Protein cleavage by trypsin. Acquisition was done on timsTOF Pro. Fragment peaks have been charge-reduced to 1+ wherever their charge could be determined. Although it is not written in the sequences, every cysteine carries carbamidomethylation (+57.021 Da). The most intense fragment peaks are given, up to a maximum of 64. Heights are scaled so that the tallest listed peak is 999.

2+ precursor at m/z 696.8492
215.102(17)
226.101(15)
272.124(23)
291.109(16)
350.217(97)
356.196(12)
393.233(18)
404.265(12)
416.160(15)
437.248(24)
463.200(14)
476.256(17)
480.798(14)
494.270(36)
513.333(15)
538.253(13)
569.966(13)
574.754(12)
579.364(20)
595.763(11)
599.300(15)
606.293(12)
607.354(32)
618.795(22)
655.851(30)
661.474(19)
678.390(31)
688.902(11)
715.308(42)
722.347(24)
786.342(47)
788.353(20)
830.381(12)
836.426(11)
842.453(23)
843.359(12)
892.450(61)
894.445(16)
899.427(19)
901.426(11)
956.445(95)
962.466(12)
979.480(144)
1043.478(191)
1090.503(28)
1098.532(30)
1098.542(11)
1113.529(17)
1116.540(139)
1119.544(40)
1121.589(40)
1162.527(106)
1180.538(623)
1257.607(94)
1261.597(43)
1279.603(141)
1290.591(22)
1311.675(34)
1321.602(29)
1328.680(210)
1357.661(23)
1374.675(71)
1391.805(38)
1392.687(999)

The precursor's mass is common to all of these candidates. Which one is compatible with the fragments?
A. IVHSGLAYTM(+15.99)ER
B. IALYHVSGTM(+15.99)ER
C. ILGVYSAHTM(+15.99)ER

A
The number of matched b and y ions is 12 for A, 1 for B and 1 for C.

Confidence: 99%
Marked peaks:
350.217: b3
437.248: b4
476.256: b5-18
494.270: b5
607.354: b6
678.390: b7
715.308: y5
722.347: y6-64
786.342: y6
892.450: y8-64
899.427: y7
956.445: y8
979.480: y9-64
1043.478: y9
1116.540: y10-64
1162.527: y10-18
1180.538: y10
1261.597: y11-18
1279.603: y11
1392.687: precursor